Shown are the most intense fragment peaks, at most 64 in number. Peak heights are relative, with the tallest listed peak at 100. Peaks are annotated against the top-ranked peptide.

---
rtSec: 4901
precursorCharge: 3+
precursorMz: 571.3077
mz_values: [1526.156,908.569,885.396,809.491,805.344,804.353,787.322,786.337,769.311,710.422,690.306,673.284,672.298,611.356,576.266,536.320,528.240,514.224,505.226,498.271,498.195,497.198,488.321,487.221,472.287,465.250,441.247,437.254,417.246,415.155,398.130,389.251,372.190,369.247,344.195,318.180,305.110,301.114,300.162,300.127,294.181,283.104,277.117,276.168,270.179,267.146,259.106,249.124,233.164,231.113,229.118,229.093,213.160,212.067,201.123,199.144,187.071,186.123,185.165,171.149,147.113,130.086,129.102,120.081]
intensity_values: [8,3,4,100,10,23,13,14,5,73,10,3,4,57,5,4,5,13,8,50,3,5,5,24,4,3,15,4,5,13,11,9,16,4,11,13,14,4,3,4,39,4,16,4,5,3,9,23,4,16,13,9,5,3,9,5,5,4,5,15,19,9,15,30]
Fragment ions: 120.081 is F immonium | 129.102 is y1-H2O | 130.086 is y1-NH3 | 147.113 is y1 | 171.149 is int. VV-CO | 185.165 is int. VL-CO | 187.071 is int. DA | 199.144 is int. VV | 201.123 is int. ID-CO | 213.160 is int. VL | 229.093 is int. NN | 229.118 is int. ID | 249.124 is a2 | 259.106 is b2-H2O | 270.179 is int. VLG | 276.168 is y2-H2O | 277.117 is b2 | 294.181 is y2 | 301.114 is int. DAN | 318.180 is int. LGF | 369.247 is int. VVLG | 372.190 is b3-H2O | 415.155 is int. DANN | 417.246 is int. VLGF | 441.247 is y3 | 465.250 is int. LGFF | 487.221 is b4-H2O | 498.271 is y4 | 505.226 is b4 | 576.266 is b5 | 611.356 is y5 | 672.298 is b6-H2O | 673.284 is b6-NH3 | 690.306 is b6 | 710.422 is y6 | 786.337 is b7-H2O | 787.322 is b7-NH3 | 804.353 is b7 | 809.491 is y7 | 885.396 is b8-H2O | 908.569 is y8
Candidates:
#1 EFIDANNVVVLGFFK [near certain, 99%]
Mods: none
Elemental formula: C82H122N18O22
Monoisotopic mass: 1710.8981 Da
Share of listed intensity explained: 82%
Measured neutral mass: 1710.901 Da

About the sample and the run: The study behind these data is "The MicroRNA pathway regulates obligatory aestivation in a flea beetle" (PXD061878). The specimen is from Psylliodes chrysocephalus. Sample details: material: whole body, adult females (pool of 4). Protease: trypsin. Fragment spectra were generated by HCD and measured on Q Exactive.